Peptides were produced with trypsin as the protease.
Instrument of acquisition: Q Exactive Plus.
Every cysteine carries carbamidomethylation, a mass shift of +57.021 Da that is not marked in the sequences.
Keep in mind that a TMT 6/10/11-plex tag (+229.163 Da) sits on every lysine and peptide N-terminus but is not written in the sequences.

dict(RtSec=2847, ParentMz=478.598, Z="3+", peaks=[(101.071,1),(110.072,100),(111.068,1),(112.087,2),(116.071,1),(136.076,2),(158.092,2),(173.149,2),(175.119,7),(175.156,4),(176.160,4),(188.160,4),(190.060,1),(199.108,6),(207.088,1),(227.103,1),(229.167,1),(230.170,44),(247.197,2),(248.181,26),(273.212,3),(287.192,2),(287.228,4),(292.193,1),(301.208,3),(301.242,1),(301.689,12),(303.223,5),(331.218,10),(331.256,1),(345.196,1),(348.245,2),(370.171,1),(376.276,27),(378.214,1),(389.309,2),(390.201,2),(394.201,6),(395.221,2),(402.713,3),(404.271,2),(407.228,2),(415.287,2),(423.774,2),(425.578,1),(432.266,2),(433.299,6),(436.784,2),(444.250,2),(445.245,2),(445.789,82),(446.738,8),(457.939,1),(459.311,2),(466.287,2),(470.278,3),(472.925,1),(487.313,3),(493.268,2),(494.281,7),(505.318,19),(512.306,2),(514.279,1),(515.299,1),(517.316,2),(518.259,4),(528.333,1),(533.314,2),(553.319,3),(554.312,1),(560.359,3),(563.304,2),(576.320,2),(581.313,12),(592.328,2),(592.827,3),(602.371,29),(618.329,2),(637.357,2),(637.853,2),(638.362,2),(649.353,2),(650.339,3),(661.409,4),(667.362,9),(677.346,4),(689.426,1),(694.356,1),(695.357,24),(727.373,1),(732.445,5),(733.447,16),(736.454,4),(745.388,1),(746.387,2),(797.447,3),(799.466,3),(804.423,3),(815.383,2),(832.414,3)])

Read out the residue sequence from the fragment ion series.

Taking the precursor at m/z 478.598 with its charge of 3+, we get a neutral mass of 1432.772 Da.

The y ladder begins at 19.018 (water plus a proton) and is read from the C-terminus:
y1 376.276: +357.258 = K(+229.16)
y2 505.318: +129.042 = E
y3 602.371: +97.053 = P
Last y ion to whole peptide (MH+): 831.41 = a gap (residues unknown)

b ladder as read from the N-terminus, with a proton (1.007) as the base:
b1 331.218: +330.211 = T with the terminal +229.16
b2 494.281: +163.063 = Y
b3 581.313: +87.032 = S
b4 695.357: +114.044 = N
b5 832.414: +137.057 = H
Mass difference, last b ion to MH+ minus H2O: 583.35 = a gap (residues unknown)

The peptide matched here is TYSNHPEK; its mass is calculated as 1432.772 Da.

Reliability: secure, 99%
Interpreted peaks: 110.072: immonium H; 136.076: immonium Y; 199.108: int PE-CO; 227.103: int PE; 230.170: whole tag; 301.689: y3^2; 303.223: a1; 331.218: b1; 376.276: y1; 466.287: a2; 472.925: prec-NH3^3; 494.281: b2; 505.318: y2; 553.319: a3; 563.304: b3-H2O; 581.313: b3; 602.371: y3; 667.362: a4; 677.346: b4-H2O; 695.357: b4; 804.423: a5; 815.383: b5-NH3; 832.414: b5